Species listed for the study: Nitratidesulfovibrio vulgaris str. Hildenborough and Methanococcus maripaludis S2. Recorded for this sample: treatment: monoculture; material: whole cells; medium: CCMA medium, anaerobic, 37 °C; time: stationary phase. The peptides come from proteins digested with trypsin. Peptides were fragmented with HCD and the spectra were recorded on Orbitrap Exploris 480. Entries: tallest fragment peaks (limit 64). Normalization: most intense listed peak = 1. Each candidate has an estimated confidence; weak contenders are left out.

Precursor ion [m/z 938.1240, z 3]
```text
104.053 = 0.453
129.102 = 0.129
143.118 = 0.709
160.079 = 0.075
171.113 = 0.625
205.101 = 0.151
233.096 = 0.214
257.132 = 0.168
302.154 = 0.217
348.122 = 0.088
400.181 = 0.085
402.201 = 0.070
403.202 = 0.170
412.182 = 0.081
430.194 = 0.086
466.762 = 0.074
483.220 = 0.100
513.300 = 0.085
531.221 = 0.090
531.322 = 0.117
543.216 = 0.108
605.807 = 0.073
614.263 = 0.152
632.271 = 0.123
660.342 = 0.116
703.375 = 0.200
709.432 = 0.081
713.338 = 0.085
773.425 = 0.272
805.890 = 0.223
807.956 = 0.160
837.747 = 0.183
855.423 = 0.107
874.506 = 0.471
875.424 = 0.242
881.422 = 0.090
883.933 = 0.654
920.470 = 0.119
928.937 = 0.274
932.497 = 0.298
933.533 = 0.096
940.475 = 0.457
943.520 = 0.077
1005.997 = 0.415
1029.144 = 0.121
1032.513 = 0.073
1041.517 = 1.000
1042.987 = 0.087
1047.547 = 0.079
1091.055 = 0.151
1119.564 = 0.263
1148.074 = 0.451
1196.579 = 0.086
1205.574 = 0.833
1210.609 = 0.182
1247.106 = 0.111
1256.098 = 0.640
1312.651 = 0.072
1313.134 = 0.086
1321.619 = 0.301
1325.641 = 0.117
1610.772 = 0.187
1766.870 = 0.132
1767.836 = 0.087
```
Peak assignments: y4 at 531.322 | y6 at 703.375 | y8^2 at 466.762 | y9 at 1047.547 | y10 at 1210.609 | y10^2 at 605.807 | y11 at 1325.641 | y14 at 1610.772 | y14^2 at 805.890 | y15^2 at 855.423 | y16 at 1766.870 | y16^2 at 883.933 | y17^2 at 940.475 | y18^2 at 1005.997 | y19^2 at 1041.517 | y20^2 at 1091.055 | y21^2 at 1119.564 | y22^2 at 1148.074 | y23^2 at 1205.574 | y24^2 at 1256.098 | y24^3 at 837.747 | y25^2 at 1321.619 | y25^3 at 881.422 | b2 at 171.113 | b3 at 302.154 | b4 at 403.202 | b7 at 632.271 | y1-H2O at 129.102 | y16-NH3^2 at 875.424 | y19-H2O^2 at 1032.513 | y23-H2O^2 at 1196.579 | y24-H2O^2 at 1247.106 | b7-H2O at 614.263 | b8-H2O at 713.338 | a2 at 143.118 | internal MT-CO at 205.101 | internal MT at 233.096 | internal MTN(deam) at 348.122 | internal DTKG at 402.201 | imm M at 104.053
Top hit: AVMTN(deam)GGVAMIGVGEVDYDTKGDRVEK, probability 0.99
Modifications: deamidation on N5; Elemental formula: C118H194N32O43S2; Precursor mass error: +2.9 ppm; Intensity explained: 76%; Bonds covered: 18 of 26; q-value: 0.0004; Protein match: Cell division protein FtsZ (ftsz2, Q6LX52); Taxon: Methanococcus maripaludis